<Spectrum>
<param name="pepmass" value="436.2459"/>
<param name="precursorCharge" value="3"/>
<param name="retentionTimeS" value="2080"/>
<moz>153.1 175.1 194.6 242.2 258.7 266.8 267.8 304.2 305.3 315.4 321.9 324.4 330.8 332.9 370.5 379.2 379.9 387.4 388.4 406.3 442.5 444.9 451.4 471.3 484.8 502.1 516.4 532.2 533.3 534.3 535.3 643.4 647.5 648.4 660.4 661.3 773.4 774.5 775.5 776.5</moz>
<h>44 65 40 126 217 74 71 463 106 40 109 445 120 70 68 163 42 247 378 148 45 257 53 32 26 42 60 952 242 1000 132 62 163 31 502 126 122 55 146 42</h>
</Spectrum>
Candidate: [iTRAQ8plex]-TQLQLDER [99%]
Modifications: an iTRAQ 8-plex tag on the N-terminus; Chemical formula: C48[13C]7H95N16[15N]O19; Precursor error: -2.8 ppm; Bond coverage: 7 of 7; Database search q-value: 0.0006; Residues whose order the peaks leave open: none
Peak labels:
- 175.1: y1
- 304.2: y2
- 532.2: y4
- 266.8: y4++
- 660.4: y5
- 330.8: y5++
- 773.4: y6
- 387.4: y6++
- 451.4: y7++
- 406.3: b1
- 534.3: b2
- 647.5: b3
- 324.4: b3++
- 775.5: b4
- 388.4: b4++
- 444.9: b5++
- 643.4: y5-NH3
- 321.9: y5-H2O++
- 516.4: b2-H2O
- 533.3: y4 13C
- 535.3: b2 13C
- 648.4: b3 13C
- 661.3: y5 13C
- 774.5: y6 13C
- 776.5: b4 13C

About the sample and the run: The sample originates from Rattus rattus. Conditions of this sample: material: INS-1E insulinoma cells; strain: INS-1E. Protease for the digest: trypsin. Acquired on LTQ Orbitrap Velos with CID. Expect fragment mass errors of up to 0.5 m/z.